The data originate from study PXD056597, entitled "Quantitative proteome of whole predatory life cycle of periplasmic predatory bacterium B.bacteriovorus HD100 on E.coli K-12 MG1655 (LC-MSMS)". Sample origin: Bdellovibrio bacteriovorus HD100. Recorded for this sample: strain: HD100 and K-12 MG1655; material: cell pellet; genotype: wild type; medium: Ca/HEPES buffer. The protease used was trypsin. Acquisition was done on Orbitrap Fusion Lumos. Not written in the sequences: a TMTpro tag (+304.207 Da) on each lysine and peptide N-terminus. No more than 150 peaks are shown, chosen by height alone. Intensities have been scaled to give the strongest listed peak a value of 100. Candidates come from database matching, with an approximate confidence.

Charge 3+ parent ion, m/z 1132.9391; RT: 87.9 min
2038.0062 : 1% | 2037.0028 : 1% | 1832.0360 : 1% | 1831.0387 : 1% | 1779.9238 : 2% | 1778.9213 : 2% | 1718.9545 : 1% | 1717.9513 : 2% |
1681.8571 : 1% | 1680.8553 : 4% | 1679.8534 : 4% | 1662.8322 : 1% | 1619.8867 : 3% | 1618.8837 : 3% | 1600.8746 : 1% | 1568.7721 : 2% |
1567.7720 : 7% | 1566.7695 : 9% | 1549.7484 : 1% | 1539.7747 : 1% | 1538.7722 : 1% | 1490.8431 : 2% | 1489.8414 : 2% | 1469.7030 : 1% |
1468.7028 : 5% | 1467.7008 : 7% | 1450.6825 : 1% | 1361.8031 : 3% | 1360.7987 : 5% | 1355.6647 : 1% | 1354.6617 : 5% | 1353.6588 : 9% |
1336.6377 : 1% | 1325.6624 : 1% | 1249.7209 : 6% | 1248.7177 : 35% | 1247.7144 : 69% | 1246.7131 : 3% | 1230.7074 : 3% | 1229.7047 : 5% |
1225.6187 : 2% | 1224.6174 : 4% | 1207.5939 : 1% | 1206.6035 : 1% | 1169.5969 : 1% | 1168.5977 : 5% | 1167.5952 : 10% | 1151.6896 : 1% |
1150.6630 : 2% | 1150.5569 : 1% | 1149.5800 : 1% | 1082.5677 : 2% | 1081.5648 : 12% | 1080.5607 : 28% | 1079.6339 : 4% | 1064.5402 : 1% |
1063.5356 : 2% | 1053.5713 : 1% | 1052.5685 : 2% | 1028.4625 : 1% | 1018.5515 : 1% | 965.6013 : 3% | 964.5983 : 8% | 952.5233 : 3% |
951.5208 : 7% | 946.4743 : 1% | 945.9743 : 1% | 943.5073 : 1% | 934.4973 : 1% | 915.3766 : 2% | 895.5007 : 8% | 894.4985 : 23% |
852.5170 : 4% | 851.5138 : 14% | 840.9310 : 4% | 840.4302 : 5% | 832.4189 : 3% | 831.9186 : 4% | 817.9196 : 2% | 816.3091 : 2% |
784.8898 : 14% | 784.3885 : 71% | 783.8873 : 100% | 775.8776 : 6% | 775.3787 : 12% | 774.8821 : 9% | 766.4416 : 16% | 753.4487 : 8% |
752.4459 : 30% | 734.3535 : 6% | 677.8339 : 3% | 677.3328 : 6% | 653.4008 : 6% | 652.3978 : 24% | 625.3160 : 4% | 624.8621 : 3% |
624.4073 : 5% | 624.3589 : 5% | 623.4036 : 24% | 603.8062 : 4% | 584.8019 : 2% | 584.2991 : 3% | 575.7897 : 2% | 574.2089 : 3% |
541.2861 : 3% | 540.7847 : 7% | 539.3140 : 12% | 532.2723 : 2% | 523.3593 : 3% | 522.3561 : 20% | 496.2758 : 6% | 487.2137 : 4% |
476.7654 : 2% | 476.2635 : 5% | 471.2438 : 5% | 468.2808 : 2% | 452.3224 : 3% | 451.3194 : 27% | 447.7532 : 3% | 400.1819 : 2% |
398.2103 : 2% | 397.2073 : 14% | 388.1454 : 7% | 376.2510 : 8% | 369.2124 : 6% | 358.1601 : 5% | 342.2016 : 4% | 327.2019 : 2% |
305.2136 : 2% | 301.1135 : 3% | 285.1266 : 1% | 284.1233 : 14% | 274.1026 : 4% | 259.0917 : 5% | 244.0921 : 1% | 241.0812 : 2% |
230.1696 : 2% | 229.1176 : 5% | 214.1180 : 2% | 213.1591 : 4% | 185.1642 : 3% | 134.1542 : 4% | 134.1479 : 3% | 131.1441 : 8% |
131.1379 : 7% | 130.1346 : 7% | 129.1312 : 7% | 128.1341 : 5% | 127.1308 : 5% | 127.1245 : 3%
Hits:
#1 AYINQGESGENVLVEEIPADLVETAK	99%
Modified residues: only the fixed ones
Formula: C137[13C]14H244N32[15N]4O51
Monoisotopic mass: 3395.7957 Da
Bonds covered: 25 of 25
Organism: Bdellovibrio bacteriovorus
Neutral mass: 3395.795 Da
Assignments:
451.3194 → y1+
522.3561 → y2+
623.4036 → y3+
752.4459 → y4+
851.5138 → y5+
964.5983 → y6+
1079.6339 → y7+
1150.6630 → y8+
1247.7144 → y9+
624.3589 → y9++
1360.7987 → y10+
1489.8414 → y11+
1618.8837 → y12+
1717.9513 → y13+
1831.0387 → y14+
376.2510 → b1+
539.3140 → b2+
652.3978 → b3+
766.4416 → b4+
894.4985 → b5+
951.5208 → b6+
1080.5607 → b7+
1167.5952 → b8+
1224.6174 → b9+
1353.6588 → b10+
1467.7008 → b11+
1566.7695 → b12+
1679.8534 → b13+
1778.9213 → b14+
2037.0028 → b16+
1229.7047 → y9-H2O+
1600.8746 → y12-H2O+
934.4973 → b6-NH3+
1063.5356 → b7-NH3+
1149.5800 → b8-H2O+
1206.6035 → b9-H2O+
1336.6377 → b10-NH3+
1450.6825 → b11-NH3+
1549.7484 → b12-NH3+
1662.8322 → b13-NH3+
1052.5685 → a7+
1325.6624 → a10+
1538.7722 → a12+
185.1642 → internal VL-CO
213.1591 → internal VL
214.1180 → internal NV
229.1176 → internal VE
241.0812 → internal EE-H2O
244.0921 → internal EN
259.0917 → internal EE
274.1026 → internal GES
284.1233 → internal PAD
301.1135 → internal GEN
327.2019 → internal NVL
342.2016 → internal LVE
358.1601 → internal VEE
388.1454 → internal SGEN
397.2073 → internal IPAD
400.1819 → internal GENV
471.2438 → internal LVEE
496.2758 → internal PADLV
625.3160 → internal PADLVE
305.2136 → cleaved tag
127.1245 → tag reporter
127.1308 → tag reporter
128.1341 → tag reporter
129.1312 → tag reporter
130.1346 → tag reporter
131.1379 → tag reporter
131.1441 → tag reporter
134.1479 → tag reporter
134.1542 → tag reporter
285.1266 → internal PAD M+1
398.2103 → internal IPAD M+1
452.3224 → y1+ M+1
523.3593 → y2+ M+1
624.4073 → y3+ M+1
624.8621 → y9++ M+1
653.4008 → b3+ M+1
753.4487 → y4+ M+1
852.5170 → y5+ M+1
895.5007 → b5+ M+1
952.5233 → b6+ M+1
965.6013 → y6+ M+1
1053.5713 → a7+ M+1
1064.5402 → b7-NH3+ M+1
1081.5648 → b7+ M+1
1082.5677 → b7+ M+2
1168.5977 → b8+ M+1
1169.5969 → b8+ M+2
1225.6187 → b9+ M+1
1230.7074 → y9-H2O+ M+1
1248.7177 → y9+ M+1
1249.7209 → y9+ M+2
1354.6617 → b10+ M+1
1355.6647 → b10+ M+2
1361.8031 → y10+ M+1
1468.7028 → b11+ M+1
1469.7030 → b11+ M+2
1490.8431 → y11+ M+1
1539.7747 → a12+ M+1
1567.7720 → b12+ M+1
1568.7721 → b12+ M+2
1619.8867 → y12+ M+1
1680.8553 → b13+ M+1
1681.8571 → b13+ M+2
1718.9545 → y13+ M+1
1779.9238 → b14+ M+1
1832.0360 → y14+ M+1
2038.0062 → b16+ M+1